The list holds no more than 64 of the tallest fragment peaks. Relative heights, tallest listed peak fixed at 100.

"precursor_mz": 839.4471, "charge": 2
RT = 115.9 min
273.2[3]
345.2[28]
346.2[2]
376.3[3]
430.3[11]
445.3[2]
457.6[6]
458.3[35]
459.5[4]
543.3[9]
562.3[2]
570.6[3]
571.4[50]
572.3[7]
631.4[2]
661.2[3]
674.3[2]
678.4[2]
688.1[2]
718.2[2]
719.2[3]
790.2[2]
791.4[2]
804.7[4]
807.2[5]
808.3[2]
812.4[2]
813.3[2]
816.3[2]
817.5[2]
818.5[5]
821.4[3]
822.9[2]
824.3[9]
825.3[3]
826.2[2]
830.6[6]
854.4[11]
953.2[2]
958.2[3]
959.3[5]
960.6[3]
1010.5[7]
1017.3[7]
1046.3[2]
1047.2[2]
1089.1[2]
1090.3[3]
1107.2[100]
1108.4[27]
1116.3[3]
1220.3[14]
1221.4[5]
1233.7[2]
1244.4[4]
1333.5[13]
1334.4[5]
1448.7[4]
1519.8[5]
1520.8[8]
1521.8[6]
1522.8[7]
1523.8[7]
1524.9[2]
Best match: (tmt)-DLLPGEYVQMAGR - firm, 99%
Mods: a TMT 6/10/11-plex tag on the N-terminus
Precursor error: +2.2 ppm
Explained intensity: 72%
Backbone bonds with an ion: 7 of 12
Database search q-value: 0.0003
Protein's organism: Homo sapiens
Observed mass: 1676.880 Da
Order not shown by the fragments: G5-E6, Q9-R13
Interpreted peaks:
y(5)	562.3
y(6)	661.2
y(7)	824.3
y(9)	1010.5
y(10)	1107.2
y(11)	1220.3
y(12)	1333.5
b(1)	345.2
b(2)	458.3
b(3)	571.4
b(6)	854.4
b(7)	1017.3
y(7)-NH3	807.2
a(2)	430.3
a(3)	543.3
b(2) iso1	459.5
b(3) iso1	572.3
y(7)-NH3 iso1	808.3
y(7) iso1	825.3
y(10) iso1	1108.4
y(11) iso1	1221.4
y(12) iso1	1334.4

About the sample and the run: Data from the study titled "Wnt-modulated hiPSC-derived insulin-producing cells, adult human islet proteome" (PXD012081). Species of origin: Homo sapiens. The enzyme used for digestion was trypsin. Fragmentation: CID; instrument: Orbitrap Fusion. Low-resolution MS/MS; allow 0.5 m/z on fragment masses.